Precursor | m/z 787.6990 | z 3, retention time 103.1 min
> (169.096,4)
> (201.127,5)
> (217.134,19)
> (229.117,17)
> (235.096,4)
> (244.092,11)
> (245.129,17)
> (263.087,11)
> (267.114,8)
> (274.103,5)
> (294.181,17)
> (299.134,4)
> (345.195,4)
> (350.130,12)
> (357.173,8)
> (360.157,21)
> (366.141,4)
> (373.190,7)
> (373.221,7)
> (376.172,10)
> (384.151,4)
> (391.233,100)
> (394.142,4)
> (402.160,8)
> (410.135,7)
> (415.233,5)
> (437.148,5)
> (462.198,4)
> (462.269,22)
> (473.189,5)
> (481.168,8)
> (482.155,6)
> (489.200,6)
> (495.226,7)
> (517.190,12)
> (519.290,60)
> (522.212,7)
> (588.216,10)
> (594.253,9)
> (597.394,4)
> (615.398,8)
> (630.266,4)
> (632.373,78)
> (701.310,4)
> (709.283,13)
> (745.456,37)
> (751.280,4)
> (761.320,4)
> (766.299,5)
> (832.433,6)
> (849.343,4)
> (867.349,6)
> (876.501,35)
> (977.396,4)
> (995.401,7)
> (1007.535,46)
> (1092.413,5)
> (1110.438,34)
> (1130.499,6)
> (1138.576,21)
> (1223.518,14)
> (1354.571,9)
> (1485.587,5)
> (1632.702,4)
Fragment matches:
294.181  y2
391.233  y3
462.269  y4
519.290  y5
632.373  y6
745.456  y7
876.501  y8
1007.535  y9
1138.576  y10
229.117  b2
360.157  b3
594.253  b5
709.283  b6
766.299  b7
867.349  b8
995.401  b9
1110.438  b10
1223.518  b11
1354.571  b12
1485.587  b13
373.221  y3-H2O
849.343  b8-H2O
977.396  b9-H2O
1092.413  b10-H2O
169.096  internal AP
217.134  internal LM-CO
244.092  internal QD
245.129  internal LM
263.087  internal MM
274.103  internal DGT
350.130  internal YAD
357.173  internal QDL
376.172  internal LMM
402.160  internal DGTQ
410.135  internal DMY
415.233  internal MIIG
Rank 1: IDMYADGTQDLMMMIIGAPFK (99%)
PTMs: none
Explained intensity: 82%
Backbone bonds with an ion: 17 of 20
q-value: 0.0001
Order not fixed by the main ion series: I1-D2, Y4-A5, F20-K21

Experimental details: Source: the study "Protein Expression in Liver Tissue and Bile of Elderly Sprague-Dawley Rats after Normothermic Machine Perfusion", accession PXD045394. In terms of species, the sample is from Rattus norvegicus. The sample: strain: Sprague-Dawley; material: liver tissue. For digestion, trypsin was used. Acquired on impact II.